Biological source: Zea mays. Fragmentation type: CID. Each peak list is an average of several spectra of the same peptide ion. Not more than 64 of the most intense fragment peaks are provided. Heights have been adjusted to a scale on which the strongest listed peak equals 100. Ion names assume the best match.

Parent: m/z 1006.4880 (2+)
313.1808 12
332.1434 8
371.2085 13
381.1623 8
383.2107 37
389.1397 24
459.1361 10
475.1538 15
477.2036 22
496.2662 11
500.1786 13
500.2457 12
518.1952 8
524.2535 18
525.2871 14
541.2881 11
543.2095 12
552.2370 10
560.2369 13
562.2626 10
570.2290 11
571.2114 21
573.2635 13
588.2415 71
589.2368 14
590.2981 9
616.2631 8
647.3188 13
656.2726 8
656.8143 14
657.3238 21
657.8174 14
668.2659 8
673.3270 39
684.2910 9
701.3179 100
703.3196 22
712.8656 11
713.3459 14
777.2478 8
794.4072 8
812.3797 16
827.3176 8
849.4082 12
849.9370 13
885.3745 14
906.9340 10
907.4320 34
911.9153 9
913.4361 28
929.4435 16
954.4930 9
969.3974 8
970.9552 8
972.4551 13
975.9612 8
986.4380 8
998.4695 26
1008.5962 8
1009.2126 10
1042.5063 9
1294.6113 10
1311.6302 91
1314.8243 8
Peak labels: 383.2107 [y3 +AHR]; 812.3797 [y7]; 913.4361 [y8 +T]; 1311.6302 [y12]; 712.8656 [y13^2+ +L]; 849.4082 [y15^2+ +C[+57.0215]L]; 906.9340 [y16^2+ +D]; 970.9552 [y17^2+ +Q]; 475.1538 [b4]; 588.2415 [b5 +L]; 701.3179 [b6 +L]; 929.4435 [b8 +PM]; 986.4380 [b9 +G]; 794.4072 [y7-18]; 1294.6113 [y12-17]; 647.3188 [y12-18^2+]; 570.2290 [b5-18]; 571.2114 [b5-17]; 684.2910 [b6-17]; 969.3974 [b9-17]; 560.2369 [a5]; 673.3270 [a6]; 389.1397 [internal DC[+57.0215]L]; 500.2457 [internal PMGIT]; 589.2368 [b5 13C]
Hits:
- AQDC[+57.0215]LLPMGITSENVAHR (prob. 0.99)
Mods: carbamidomethylation on C4
Elemental formula: C83H138N26O28S2
Theoretical neutral mass: 2010.9615 Da
Matched intensity: 55%
Bonds covered: 11 of 17